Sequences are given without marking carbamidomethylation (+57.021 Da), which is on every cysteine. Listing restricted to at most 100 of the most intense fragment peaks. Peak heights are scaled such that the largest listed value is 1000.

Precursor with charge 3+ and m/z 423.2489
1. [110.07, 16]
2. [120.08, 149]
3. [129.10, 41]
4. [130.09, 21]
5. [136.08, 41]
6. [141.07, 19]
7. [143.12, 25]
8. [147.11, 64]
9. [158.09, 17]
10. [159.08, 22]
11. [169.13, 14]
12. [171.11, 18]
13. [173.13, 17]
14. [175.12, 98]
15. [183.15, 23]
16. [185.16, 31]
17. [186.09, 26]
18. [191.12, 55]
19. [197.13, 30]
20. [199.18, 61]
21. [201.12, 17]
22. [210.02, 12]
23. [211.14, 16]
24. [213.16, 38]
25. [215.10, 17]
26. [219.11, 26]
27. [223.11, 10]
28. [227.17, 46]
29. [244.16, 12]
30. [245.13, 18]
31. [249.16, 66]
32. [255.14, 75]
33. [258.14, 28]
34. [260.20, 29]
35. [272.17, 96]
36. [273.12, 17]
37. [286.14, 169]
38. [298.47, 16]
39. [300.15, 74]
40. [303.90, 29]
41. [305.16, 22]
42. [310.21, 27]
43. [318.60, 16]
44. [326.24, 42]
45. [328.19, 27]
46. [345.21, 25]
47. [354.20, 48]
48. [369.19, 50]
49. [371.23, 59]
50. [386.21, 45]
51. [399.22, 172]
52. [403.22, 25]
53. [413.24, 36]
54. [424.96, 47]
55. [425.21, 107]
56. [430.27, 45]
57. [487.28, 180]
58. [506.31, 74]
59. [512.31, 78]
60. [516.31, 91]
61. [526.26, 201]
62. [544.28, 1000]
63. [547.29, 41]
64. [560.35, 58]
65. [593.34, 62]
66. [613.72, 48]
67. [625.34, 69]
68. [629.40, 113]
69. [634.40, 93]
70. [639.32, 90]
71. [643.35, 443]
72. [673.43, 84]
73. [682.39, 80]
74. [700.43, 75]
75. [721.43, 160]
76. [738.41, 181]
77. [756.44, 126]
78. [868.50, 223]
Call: ADVILLVGTNPR 99%
Modified residues: none; Elemental formula: C56H98N16O17; Monoisotopic mass: 1266.7296 Da; Mass error: -3.7 ppm; Share of listed intensity explained: 47%; Cleavages seen: 7 of 11; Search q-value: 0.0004; Stretches of unproven order: A1-V3, G8-N10
Assignments: 158.09 (y_1-NH3), 159.08 (a_2), 175.12 (y_1), 185.16 (internal-VI-CO), 199.18 (internal-IL-CO), 213.16 (internal-VI), 215.10 (internal-DV), 227.17 (internal-IL), 255.14 (y_2-NH3), 258.14 (a_3), 272.17 (y_2), 273.12 (internal-GTN), 286.14 (b_3), 326.24 (internal-VIL), 328.19 (internal-DVI), 369.19 (y_3-NH3), 371.23 (a_4), 399.22 (b_4), 512.31 (b_5), 544.28 (y_5), 625.34 (y_6-H2O), 643.35 (y_6), 756.44 (y_7)

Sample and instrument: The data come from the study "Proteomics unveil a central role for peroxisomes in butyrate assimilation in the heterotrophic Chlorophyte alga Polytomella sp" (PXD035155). Species sampled: Polytomella sp. SAG 198.80. Sample details: strain: SAG 198.80; material: cells; medium: HBP medium with butyrate (1 gC/L); time: exponential growth phase. Digested with trypsin. The data come from Q Exactive HF.